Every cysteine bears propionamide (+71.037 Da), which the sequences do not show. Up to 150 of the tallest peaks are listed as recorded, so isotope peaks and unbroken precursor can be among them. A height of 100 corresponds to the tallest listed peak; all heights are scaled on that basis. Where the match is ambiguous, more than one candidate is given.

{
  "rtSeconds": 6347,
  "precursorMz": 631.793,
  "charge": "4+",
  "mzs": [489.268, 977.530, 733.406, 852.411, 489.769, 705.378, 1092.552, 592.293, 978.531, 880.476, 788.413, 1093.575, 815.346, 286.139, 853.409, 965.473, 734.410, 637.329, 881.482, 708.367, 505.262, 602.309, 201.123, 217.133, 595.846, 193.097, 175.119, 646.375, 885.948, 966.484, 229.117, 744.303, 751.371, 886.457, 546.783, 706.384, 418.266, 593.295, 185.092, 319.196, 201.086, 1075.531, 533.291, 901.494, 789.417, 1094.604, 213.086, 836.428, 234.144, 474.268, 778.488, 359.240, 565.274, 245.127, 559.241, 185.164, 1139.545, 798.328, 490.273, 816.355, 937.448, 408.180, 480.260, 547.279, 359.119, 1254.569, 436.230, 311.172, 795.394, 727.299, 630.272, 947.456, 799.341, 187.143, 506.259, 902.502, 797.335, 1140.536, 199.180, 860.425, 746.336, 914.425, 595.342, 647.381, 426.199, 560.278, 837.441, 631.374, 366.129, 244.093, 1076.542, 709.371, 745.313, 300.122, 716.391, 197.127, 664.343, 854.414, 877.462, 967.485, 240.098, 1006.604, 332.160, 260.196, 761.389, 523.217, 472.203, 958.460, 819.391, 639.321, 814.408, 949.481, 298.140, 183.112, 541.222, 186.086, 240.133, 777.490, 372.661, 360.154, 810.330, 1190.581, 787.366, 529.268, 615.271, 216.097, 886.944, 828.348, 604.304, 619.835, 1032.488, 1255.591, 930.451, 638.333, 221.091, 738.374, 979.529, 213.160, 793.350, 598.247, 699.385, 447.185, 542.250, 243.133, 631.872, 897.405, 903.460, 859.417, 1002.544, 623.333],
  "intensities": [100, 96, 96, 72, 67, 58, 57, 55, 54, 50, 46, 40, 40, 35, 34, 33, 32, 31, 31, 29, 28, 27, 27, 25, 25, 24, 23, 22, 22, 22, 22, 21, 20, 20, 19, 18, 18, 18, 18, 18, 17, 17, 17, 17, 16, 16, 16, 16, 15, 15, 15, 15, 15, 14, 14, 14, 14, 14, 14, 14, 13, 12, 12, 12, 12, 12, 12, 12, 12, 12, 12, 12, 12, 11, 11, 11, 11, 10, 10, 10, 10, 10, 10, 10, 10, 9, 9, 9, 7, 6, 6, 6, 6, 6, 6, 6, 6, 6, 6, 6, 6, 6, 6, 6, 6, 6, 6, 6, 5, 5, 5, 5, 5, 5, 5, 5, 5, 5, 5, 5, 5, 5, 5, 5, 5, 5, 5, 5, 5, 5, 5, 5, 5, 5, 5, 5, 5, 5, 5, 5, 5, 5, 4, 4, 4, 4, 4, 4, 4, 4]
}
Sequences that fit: {"AEGSDVANAVLDGADCIM(+15.99)LSGETAK": 0.99}
Mods: oxidation on M18; Molecular formula: C102H170N28O42S2; Cleavages seen: 12 of 24; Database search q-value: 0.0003; Protein: Pyruvate kinase PKM (PKM, P14618); Species: Homo sapiens; Residues whose order the peaks leave open: A1-E2, G3-V6, A7-N8, L11-A14, C16-I17, G21-E22, T23-K25
Fragment assignments: y8 (852.411), y7 (705.378), y6 (592.293), y8-CH4SO (788.413), b9 (815.346), internal DVA (286.139), y8 13C (853.409), y5 (505.262), y2-NH3 (201.123), b8 (744.303), y7 13C (706.384), y6 13C (593.295), y3 (319.196), b2 (201.086), y9-CH4SO (901.494), y8-CH4SO 13C (789.417), b6 (559.241), y10 (1139.545), b9-NH3 (798.328), b9 13C (816.355), internal DGAD (359.119), y11 (1254.569), b8-NH3 (727.299), y9-CH4SO 13C (902.502), b9-H2O (797.335), b10 (914.425), internal DGA (244.093), b8 13C (745.313), y8 13C2 (854.414), b3-H2O (240.098), b6-H2O (541.222), b10-NH3 (897.405)

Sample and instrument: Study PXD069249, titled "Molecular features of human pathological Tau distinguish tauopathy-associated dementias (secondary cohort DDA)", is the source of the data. This sample is of Homo sapiens origin. Pathological Tau was isolated from post-mortem brain tissue of people with different tauopathies to find disease-specific molecular features. This subset compares progressive supranuclear palsy, corticobasal degeneration and Pick's disease in one brain region (Brodmann area 39). Recorded for this sample: material: brain tissue, Brodmann area 39; extract: sarkosyl-insoluble fraction; clinical group: progressive supranuclear palsy. Proteolytic enzyme: trypsin. Spectra were acquired by HCD fragmentation; the instrument was Q Exactive HF.